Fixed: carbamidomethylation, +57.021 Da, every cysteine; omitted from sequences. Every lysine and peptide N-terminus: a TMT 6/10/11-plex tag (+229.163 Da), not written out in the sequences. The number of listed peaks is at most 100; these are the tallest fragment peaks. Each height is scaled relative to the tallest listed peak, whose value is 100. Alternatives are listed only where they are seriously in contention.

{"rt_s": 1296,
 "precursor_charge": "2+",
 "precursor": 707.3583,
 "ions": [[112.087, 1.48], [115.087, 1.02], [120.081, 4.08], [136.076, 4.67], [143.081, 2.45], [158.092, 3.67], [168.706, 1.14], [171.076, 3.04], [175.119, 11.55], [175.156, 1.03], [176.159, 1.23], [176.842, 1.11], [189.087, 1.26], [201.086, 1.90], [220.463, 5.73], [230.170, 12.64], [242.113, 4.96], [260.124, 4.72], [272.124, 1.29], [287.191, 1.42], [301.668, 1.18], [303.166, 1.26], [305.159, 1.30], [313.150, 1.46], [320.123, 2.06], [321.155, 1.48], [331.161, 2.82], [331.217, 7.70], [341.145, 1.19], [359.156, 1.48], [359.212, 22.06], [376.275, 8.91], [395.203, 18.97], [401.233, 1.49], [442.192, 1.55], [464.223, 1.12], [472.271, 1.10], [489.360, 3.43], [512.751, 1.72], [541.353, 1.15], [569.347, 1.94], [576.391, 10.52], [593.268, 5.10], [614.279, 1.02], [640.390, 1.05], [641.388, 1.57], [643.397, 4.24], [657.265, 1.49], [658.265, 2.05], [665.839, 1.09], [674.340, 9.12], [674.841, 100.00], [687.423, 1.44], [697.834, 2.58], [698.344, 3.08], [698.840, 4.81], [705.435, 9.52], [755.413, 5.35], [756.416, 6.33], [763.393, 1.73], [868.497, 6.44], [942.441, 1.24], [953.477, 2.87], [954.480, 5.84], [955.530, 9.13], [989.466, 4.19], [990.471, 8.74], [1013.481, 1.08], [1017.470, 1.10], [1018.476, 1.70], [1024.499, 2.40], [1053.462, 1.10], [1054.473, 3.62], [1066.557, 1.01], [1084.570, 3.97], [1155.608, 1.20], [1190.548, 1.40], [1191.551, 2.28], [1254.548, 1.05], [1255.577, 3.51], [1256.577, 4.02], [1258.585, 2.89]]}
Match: GNAGSFQNSFR
Posterior probability: 90%
Molecular formula: C58[13C]4H93N18[15N]O19 | Error: +1.5 ppm | Taxon: Oceanidesulfovibrio marinus | Observed mass: 1412.702 Da
Identified fragments: 112.087 -> imm(R-NH3), 120.081 -> imm(F), 158.092 -> y1-NH3+, 175.119 -> y1+, 230.170 -> intact tag, 287.191 -> b1+, 305.159 -> y2-NH3+, 401.233 -> b2+, 472.271 -> b3+, 698.344 -> precursor-H2O++, 698.840 -> precursor-NH3++, 763.393 -> b6+, 942.441 -> y8+, 1013.481 -> y9+
Probable co-eluting peptide: EPIADM(+15.99)DGYR, 2+, precursor 706.34. Ions: 395.203 -> y3+, 569.347 -> b3+, 640.390 -> b4+, 657.265 -> y5+, 755.413 -> b5+, 1017.470 -> b7+, 1053.462 -> y9+

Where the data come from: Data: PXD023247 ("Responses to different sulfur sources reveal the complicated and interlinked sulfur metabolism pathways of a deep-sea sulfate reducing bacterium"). The sample was prepared from Oceanidesulfovibrio marinus. A sulfate-reducing bacterium isolated from deep-sea cold seep sediment was grown in sulfate-reducing medium with different added sulfur sources (sulfate, thiosulfate, sulfite, sulfide) or incubated in situ at a cold seep versus the laboratory, and its proteome was compared by TMT-labelled quantitative proteomics. The runs are high-pH reverse-phase fractions of a pooled TMT-labelled peptide mixture. Sample conditions: run type: fraction series; strain: CS1; material: cells. The enzyme used for digestion was trypsin. Instrument and fragmentation method: Q Exactive Plus, HCD.